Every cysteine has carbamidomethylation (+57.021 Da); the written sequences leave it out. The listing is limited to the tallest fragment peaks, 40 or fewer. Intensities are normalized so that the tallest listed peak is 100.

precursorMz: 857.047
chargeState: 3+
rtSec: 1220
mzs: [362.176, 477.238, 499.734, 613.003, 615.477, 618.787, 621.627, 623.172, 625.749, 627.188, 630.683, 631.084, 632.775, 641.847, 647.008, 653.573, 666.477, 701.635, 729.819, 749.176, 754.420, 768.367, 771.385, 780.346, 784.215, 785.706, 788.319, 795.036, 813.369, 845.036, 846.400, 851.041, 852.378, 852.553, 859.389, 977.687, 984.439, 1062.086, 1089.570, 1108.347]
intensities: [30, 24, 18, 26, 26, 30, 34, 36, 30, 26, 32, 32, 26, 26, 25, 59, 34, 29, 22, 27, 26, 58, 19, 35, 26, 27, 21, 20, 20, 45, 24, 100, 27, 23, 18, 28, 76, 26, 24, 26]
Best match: ETPGHHAPVSNTDNQSEGSFTSNR (prob. 60%)
Observed mass: 2568.119 Da
Peak assignments:
mz,ion
477.238,y4
768.367,y7
780.346,y22³⁺
851.041,p-H2O³⁺
984.439,y9

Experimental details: Derived from Arabidopsis thaliana. The sample: extract: IgG bead affinity purification, in-gel tryptic digest. Proteins were proteolysed with trypsin. Analysis was carried out on maXis.